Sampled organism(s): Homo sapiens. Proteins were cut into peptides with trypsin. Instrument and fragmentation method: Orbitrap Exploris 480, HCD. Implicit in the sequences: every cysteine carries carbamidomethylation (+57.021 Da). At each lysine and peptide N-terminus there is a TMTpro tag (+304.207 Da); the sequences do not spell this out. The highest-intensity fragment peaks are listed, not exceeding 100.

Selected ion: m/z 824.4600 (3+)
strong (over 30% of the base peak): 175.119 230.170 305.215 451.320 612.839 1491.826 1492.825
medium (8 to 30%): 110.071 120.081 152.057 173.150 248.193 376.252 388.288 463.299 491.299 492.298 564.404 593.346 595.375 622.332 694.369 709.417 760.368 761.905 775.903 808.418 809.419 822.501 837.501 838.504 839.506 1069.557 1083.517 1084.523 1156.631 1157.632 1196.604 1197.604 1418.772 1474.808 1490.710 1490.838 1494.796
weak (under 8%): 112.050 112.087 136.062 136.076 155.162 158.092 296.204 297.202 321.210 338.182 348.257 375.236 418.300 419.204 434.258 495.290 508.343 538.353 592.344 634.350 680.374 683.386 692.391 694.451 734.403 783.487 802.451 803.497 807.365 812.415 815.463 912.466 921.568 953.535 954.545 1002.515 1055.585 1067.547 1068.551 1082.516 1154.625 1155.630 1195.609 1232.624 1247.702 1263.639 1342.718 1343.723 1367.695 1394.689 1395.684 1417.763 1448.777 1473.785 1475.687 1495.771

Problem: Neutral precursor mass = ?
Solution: 2470.358 Da [(m/z − 1.00728) × 3].

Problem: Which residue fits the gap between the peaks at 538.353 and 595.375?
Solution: The difference is 57.022, which corresponds to glycine (G), residue mass 57.021.

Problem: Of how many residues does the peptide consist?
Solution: Its length is 14 residues.

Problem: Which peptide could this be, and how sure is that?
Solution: ADKEGDYYVLNGSK (0.99)

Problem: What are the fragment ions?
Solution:
- 451.320: y1 +K
- 538.353: y2 +S
- 595.375: y3 +G
- 709.417: y4 +N
- 822.501: y5 +L
- 921.568: y6 +V
- 1247.702: y8 +YY
- 376.252: b1 +A
- 612.839: b6^2
- 694.369: b7^2 +Y
- 775.903: b8^2 +Y
- 692.391: y4-NH3
- 1002.515: b13-NH3^2
- 348.257: a1
- 734.403: DKEG internal
- 136.076: imm(Y)
- 305.215: whole tag